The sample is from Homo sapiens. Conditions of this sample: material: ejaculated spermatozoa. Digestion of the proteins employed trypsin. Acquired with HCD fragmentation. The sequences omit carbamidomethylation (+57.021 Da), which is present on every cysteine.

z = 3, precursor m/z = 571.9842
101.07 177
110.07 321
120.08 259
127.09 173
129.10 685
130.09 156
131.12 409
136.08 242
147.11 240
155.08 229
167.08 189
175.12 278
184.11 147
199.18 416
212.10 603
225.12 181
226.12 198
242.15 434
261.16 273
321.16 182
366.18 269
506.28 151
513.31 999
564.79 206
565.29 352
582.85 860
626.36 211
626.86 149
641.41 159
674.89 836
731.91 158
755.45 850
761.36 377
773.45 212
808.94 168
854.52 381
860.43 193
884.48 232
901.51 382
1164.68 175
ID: PGPNPSPNVVNKPLQR [99%]
PTMs: none | Explained intensity: 59% | Cleavages seen: 12 of 15 | Protein's organism: Homo sapiens | Neutral mass: 1712.931 Da
Peak labels: 101.07 imm(Q), 127.09 a2, 155.08 b2, 175.12 y1, 184.11 int(PN-CO), 212.10 int(PN), 242.15 int(LQ), 366.18 b4, 513.31 y4, 582.85 y10++, 626.36 y11++, 641.41 y5, 674.89 y12++, 731.91 y13++, 755.45 y6, 761.36 b8, 808.94 y15++, 854.52 y7, 860.43 b9, 1164.68 y10